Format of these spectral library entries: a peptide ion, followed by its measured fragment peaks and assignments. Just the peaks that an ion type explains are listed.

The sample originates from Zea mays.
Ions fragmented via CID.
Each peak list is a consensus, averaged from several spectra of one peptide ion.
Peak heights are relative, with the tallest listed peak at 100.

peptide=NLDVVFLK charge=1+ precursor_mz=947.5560
343.156 49 b3
407.253 61 y3
442.219 100 b4
506.326 69 y4
541.289 100 b5
605.396 59 y5
660.356 28 a6
671.334 43 b6-NH3
688.355 98 b6
720.415 64 y6
773.452 30 a7
784.414 35 b7-NH3
801.437 71 b7
930.513 59 prec-NH3
Chance of being right: 99%